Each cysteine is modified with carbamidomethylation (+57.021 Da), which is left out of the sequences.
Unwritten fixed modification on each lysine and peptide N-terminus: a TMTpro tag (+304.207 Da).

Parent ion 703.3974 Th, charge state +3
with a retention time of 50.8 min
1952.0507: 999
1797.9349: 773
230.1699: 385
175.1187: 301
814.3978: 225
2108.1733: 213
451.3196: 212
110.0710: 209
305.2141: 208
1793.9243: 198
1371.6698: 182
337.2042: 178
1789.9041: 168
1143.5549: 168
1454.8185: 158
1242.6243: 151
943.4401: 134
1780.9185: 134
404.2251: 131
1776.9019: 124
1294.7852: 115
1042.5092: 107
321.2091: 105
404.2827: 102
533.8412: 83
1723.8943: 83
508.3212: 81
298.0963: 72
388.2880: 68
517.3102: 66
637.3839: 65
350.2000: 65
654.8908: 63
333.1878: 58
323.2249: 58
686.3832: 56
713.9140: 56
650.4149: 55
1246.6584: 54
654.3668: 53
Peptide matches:
#1 KEVTVECHIAGTR [0.99]
Formula: C78[13C]14H156N22[15N]4O27S | Theoretical neutral mass: 2107.1705 Da | Precursor error: -0.1 ppm | Matched intensity: 38% | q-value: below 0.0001 | From protein: Sodium/potassium-transporting ATPase subunit beta-3 (Atp1b3, P97370) | Protein positions: 243-255 | Stretches of unproven order: G11-T12
Peak identities:
1952.0507: 999 <none>
1797.9349: 773 <none>
230.1699: 385 <none>
175.1187: 301 <y(1)>
814.3978: 225 <y(7)>
2108.1733: 213 <prec>
451.3196: 212 <none>
110.0710: 209 <H immonium>
305.2141: 208 <intact tag>
1793.9243: 198 <none>
1371.6698: 182 <y(12)>
337.2042: 178 <none>
1789.9041: 168 <none>
1143.5549: 168 <y(10)>
1454.8185: 158 <b(7)>
1242.6243: 151 <y(11)>
943.4401: 134 <y(8)>
1780.9185: 134 <none>
404.2251: 131 <y(4)>
1776.9019: 124 <none>
1294.7852: 115 <b(6)>
1042.5092: 107 <y(9)>
321.2091: 105 <none>
404.2827: 102 <none>
533.8412: 83 <b(4)++>
1723.8943: 83 <none>
508.3212: 81 <none>
298.0963: 72 <none>
388.2880: 68 <none>
517.3102: 66 <y(5)>
637.3839: 65 <none>
350.2000: 65 <none>
654.8908: 63 <none>
333.1878: 58 <y(3)>
323.2249: 58 <none>
686.3832: 56 <none>
713.9140: 56 <none>
650.4149: 55 <none>
1246.6584: 54 <none>
654.3668: 53 <y(6)>

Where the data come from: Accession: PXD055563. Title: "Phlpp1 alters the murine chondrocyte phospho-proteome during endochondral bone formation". Species sampled: Mus musculus. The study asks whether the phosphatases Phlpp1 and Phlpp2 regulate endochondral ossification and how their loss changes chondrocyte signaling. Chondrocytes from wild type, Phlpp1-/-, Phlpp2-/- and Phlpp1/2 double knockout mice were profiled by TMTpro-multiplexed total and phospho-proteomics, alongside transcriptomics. Recorded for this sample: material: chondrocytes; extract: total protein (unenriched); fraction: 06. Enzyme: trypsin. Spectra were acquired on Orbitrap Fusion Lumos.